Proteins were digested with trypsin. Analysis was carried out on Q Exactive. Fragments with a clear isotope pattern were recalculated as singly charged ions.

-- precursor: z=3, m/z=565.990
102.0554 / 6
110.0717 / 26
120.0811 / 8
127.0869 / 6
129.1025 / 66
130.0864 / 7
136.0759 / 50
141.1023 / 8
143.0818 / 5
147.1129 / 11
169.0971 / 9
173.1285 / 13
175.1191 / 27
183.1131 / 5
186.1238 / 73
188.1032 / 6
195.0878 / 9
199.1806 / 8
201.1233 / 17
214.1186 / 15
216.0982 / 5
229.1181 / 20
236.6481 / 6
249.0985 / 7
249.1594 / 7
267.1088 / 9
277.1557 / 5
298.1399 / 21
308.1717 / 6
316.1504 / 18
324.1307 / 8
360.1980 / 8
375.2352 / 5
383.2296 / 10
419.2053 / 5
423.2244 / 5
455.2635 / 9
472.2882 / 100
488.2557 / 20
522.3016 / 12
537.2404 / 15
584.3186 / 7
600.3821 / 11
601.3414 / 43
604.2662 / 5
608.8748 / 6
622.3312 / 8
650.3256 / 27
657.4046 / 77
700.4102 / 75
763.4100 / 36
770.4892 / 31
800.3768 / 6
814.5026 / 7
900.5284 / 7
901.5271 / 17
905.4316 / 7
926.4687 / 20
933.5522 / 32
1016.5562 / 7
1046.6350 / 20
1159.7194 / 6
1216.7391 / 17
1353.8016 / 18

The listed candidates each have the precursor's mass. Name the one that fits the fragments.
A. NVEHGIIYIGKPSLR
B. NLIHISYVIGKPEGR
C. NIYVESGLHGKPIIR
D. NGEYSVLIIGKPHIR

A, peptide NVEHGIIYIGKPSLR.

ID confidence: 99%
Peak annotations: y(4) = 472.2882; y(6) = 657.4046; a(2) = 186.1238; immonium Y = 136.0759; b(7) = 763.4100; y(8) = 933.5522; y(7) = 770.4892; y(1) = 175.1191; b(6) = 650.3256; immonium H = 110.0717; y(9) = 1046.6350; int. VE = 229.1181; b(8) = 926.4687; y(12) = 1353.8016; y(11) = 1216.7391; int. SL = 201.1233; b(5) = 537.2404; b(2) = 214.1186; int. SL-CO = 173.1285; y(5) = 600.3821; y(4)-NH3 = 455.2635; int. EH = 267.1088; int. HG = 195.0878; a(6) = 622.3312; int. EHG = 324.1307; int. IY-CO = 249.1594; int. EH-H2O = 249.0985; y(4)^2 = 236.6481; int. HGI = 308.1717; y(10) = 1159.7194; immonium E = 102.0554; y(11)^2 = 608.8748; int. IY = 277.1557; y(3) = 375.2352; int. SL-H2O = 183.1131